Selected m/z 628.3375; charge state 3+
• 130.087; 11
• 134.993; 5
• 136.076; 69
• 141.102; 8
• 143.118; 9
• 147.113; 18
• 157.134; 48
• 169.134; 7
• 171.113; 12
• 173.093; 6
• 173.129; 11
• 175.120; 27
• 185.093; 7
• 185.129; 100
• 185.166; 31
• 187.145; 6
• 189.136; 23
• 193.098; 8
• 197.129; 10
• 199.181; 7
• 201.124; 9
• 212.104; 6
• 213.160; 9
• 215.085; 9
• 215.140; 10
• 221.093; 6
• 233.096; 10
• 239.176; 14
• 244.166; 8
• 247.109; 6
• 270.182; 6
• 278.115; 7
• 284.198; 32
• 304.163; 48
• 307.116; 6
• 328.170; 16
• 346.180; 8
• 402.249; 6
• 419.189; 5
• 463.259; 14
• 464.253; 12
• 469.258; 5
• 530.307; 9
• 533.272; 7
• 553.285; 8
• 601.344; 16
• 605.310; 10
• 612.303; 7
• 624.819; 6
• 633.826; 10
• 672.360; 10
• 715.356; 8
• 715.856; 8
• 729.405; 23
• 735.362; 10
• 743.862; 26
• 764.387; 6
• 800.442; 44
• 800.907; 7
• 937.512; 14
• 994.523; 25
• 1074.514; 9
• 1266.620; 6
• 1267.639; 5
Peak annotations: y1 175.120, y3 402.249, y4 530.307, y5 601.344, y6 729.405, y7 800.442, y8 937.512, y8++ 469.258, y9 994.523, y11++ 605.310, y12 1266.620, y12++ 633.826, y13++ 715.356, y14++ 743.862, b2 185.129, b3 284.198, y10-NH3++ 553.285, y12-H2O++ 624.819, y14-NH3++ 735.362, a2 157.134, internal AV-CO 143.118, internal AV 171.113, internal VI-CO 185.166, internal GY-CO 193.098, internal VI 213.160, internal GY 221.093, internal VIG 270.182, internal GYG 278.115, Imm-Y 136.076, y13++ M+1 715.856
Call: IAVIGYGSQGHAQAQNLR
ID confidence: 0.99
Mods: none | Theoretical neutral mass: 1881.9809 Da | Mass error: +5.2 ppm | Matched intensity: 63% | Bond coverage: 14 of 17 | Observed mass: 1881.991 Da | Residues whose order the peaks leave open: I1-A2, S8-Q9, N16-L17

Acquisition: Species listed for the study: Candidatus Kuenenia stuttgartensis and Candidatus Brocadia sapporoensis. Digested with trypsin. Spectra from Q Exactive, fragmentation method HCD.